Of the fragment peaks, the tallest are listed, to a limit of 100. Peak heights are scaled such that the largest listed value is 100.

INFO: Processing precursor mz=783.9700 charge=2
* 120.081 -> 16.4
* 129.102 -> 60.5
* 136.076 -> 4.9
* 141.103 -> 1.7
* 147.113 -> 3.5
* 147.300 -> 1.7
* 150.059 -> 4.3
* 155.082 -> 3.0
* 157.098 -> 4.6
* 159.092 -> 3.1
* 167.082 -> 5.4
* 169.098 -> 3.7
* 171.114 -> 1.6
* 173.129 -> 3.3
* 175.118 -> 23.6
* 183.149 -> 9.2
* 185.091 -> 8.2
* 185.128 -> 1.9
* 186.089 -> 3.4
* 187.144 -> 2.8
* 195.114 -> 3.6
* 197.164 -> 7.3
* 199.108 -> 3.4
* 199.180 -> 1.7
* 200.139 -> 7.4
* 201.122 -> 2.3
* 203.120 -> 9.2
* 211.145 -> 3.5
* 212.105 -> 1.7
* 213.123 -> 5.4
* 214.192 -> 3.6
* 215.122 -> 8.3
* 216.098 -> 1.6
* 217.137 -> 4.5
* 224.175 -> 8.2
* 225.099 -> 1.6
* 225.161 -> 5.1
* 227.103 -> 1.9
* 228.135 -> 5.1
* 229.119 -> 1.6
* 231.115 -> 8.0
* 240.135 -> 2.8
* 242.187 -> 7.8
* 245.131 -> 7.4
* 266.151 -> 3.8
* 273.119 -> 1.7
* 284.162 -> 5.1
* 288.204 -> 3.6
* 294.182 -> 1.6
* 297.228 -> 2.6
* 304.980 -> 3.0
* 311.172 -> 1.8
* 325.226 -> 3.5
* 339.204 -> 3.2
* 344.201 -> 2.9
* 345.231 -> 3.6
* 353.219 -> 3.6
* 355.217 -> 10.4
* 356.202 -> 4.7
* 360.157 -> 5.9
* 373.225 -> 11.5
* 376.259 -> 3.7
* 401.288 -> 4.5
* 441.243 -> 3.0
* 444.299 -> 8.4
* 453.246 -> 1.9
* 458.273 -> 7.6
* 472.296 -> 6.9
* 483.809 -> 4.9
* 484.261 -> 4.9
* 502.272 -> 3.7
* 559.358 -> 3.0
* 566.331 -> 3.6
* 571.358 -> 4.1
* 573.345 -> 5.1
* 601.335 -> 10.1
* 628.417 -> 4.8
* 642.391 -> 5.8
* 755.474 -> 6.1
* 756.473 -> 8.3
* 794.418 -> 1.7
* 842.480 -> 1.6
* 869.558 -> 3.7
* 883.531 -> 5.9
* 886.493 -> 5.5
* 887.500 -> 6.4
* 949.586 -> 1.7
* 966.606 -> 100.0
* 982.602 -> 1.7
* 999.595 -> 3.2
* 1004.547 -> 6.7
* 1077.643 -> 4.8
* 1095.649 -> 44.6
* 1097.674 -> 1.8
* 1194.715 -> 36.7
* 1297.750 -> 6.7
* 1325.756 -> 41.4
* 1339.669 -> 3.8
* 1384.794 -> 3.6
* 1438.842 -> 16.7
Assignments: y(1) 175.118 | int PL-CO 183.149 | int EP-CO 199.108 | int NI-CO 200.139 | int VE-CO 201.122 | int MV-CO 203.120 | int PL 211.145 | a(2) 214.192 | int LM-CO 217.137 | b(2)-H2O 224.175 | b(2)-NH3 225.161 | int EP 227.103 | int NI 228.135 | int VE 229.119 | int MV 231.115 | b(2) 242.187 | int LM 245.131 | y(2) 288.204 | int PLQ 339.204 | int LMV 344.201 | a(3) 345.231 | b(3)-H2O 355.217 | b(3)-NH3 356.202 | int MVE 360.157 | b(3) 373.225 | y(3) 401.288 | a(4) 444.299 | int PLQN 453.246 | b(4) 472.296 | y(8)++ 483.809 | int PLQNI 566.331 | a(5) 573.345 | b(5) 601.335 | y(5) 628.417 | y(6) 756.473 | y(7) 869.558 | y(8)-NH3 949.586 | y(8) 966.606 | y(9)-H2O 1077.643 | y(9) 1095.649 | y(10) 1194.715 | y(11) 1325.756 | y(12) 1438.842
Peptide candidates:
- KLMVEPLQNILIR, probability 99%
Mods: none; Formula: C71H127N19O18S; Precursor mass error: -4.6 ppm; Explained intensity: 62%; Cleavages seen: 11 of 12; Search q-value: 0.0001; Protein's organism: Mus musculus; Neutral mass: 1565.925 Da; Order taken from the database: N9-I10

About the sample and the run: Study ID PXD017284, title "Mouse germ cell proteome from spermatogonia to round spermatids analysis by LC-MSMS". Biological source: Mus musculus. Recorded for this sample: material: male germ cells; fraction: fraction 5. The enzyme used for digestion was trypsin. Instrument: Q Exactive HF, HCD.